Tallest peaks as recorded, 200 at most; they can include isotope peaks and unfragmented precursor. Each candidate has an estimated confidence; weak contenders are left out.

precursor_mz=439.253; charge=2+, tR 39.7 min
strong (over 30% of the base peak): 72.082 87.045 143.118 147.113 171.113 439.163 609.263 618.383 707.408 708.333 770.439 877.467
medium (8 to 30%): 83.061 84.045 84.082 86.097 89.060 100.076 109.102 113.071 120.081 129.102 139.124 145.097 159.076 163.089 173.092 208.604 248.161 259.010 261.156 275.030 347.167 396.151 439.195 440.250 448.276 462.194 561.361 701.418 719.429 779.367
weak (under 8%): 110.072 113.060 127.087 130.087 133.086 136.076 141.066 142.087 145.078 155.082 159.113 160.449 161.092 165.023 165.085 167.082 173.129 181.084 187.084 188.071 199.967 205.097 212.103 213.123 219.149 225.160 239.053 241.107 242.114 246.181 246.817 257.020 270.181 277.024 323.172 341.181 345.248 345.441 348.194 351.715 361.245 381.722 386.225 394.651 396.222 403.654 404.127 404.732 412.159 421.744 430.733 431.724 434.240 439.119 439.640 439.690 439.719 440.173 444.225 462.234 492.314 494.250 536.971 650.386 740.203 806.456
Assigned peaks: 147.113 = y1, 248.161 = y2, 361.245 = y3, 448.276 = y4, 561.361 = y5, 618.383 = y6, 719.429 = y7, 806.456 = y8, 159.076 = b2, 129.102 = y1-H2O, 130.087 = y1-NH3, 701.418 = y7-H2O, 141.066 = b2-H2O, 242.114 = b3-H2O, 84.082 = imm. K-NH3, 86.097 = imm. L/I
Likeliest peptide: ASTGLSLTK
Match confidence: confident, 99%
Not ruled out: none close
Mods: none | Elemental formula: C37H68N10O14 | Intensity explained: 19% | Bond coverage: 8 of 8 | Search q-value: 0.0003 | Protein match: Phosphatidylinositol-binding clathrin assembly protein (PICALM, Q13492)

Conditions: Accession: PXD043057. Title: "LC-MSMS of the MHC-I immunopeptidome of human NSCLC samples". Sample: Homo sapiens. Recorded for this sample: material: lung tumor tissue; clinical group: non-small cell lung carcinoma; extract: MHC class I immunoprecipitation (W6/32), eluted peptides. A protease was not used on the sample before the peptides were measured. Instrument for these spectra: orbitrap.